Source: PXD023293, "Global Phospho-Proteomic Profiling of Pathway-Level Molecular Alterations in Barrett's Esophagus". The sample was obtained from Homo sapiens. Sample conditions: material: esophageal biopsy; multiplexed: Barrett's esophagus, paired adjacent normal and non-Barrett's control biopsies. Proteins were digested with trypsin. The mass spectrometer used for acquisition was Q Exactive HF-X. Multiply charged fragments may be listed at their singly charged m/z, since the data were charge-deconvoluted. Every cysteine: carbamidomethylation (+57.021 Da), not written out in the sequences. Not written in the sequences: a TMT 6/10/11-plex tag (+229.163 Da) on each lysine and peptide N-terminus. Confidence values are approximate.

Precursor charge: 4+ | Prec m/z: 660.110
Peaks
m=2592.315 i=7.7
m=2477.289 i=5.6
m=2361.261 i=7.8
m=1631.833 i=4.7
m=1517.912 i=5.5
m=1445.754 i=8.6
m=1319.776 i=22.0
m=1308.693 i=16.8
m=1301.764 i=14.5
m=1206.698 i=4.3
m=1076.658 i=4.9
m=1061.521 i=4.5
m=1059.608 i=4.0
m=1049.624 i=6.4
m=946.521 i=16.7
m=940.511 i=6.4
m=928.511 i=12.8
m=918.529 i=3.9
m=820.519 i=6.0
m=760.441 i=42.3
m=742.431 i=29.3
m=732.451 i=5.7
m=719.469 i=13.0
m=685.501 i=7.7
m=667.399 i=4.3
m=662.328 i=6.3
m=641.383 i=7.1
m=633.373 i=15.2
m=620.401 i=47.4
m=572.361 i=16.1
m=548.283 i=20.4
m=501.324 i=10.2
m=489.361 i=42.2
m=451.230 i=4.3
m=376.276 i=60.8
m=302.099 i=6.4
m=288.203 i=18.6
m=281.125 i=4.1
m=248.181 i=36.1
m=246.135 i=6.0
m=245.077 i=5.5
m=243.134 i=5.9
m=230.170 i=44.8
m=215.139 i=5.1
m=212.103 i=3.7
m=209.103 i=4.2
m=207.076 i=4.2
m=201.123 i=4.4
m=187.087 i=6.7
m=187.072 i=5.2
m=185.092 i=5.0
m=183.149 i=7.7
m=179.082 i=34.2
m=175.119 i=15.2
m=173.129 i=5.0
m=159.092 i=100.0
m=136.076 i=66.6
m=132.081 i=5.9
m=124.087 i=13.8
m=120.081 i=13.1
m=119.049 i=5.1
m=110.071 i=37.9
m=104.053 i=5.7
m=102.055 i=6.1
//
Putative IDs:
* LSAASTWLEDEGVGATTVMLK [very strong]
Mods: only the fixed ones | Molecular formula: C111[13C]8H195N25[15N]2O37S | Bond coverage: 11 of 20 | Protein's organism: Homo sapiens | Residues the ladder does not order: L1-A3, S5-T6, E9-V13, G14-T16
Peak assignments: {"immonium E": 102.055, "immonium M": 104.053, "immonium W": 159.092, "internal TV-CO": 173.129, "internal EG": 187.072, "internal TV": 201.123, "internal LE-CO": 215.139, "tag ion": 230.170, "internal LE": 243.134, "internal ED": 245.077, "internal DEG": 302.099, "y1": 376.276, "y2": 489.361, "b3": 501.324, "b4": 572.361, "y3": 620.401, "b5-H2O": 641.383, "y4": 719.469, "a6": 732.451, "b6-H2O": 742.431, "b6": 760.441, "y5": 820.519, "a7": 918.529, "b7-H2O": 928.511, "b7": 946.521, "y8": 1049.624, "b8": 1059.608}